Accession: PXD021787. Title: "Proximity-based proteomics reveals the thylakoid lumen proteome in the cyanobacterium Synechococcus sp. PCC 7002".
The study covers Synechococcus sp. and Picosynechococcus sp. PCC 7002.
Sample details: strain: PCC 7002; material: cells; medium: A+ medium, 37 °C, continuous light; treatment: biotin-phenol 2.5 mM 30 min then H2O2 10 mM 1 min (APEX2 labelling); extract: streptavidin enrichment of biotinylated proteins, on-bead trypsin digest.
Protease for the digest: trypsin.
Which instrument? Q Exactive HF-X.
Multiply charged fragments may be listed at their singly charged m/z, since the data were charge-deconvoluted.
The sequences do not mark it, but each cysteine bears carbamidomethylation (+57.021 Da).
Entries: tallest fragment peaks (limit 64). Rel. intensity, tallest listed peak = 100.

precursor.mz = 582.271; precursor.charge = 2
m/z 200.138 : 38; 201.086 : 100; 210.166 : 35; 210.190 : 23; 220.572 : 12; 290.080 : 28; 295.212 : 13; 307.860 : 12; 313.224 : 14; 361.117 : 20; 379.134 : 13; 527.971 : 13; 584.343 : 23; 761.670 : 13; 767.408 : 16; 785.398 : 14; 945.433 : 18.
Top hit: AKIEAAGGSCEA
Confidence in the match: high
Modifications: only the fixed ones; Molecular formula: C46H78N14O19S; Monoisotopic mass: 1162.5288 Da; Bonds covered: 5 of 11; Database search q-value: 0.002; Protein: Large ribosomal subunit protein uL15 (rplO, B1XJJ0); Residues: 135-146
What each peak is:
y2-H2O	201.086
b2	200.138
internal-CE	290.080
b6	584.343
y3-H2O	361.117
b10	945.433
b9-H2O	767.408
b3	313.224
y3	379.134
b3-H2O	295.212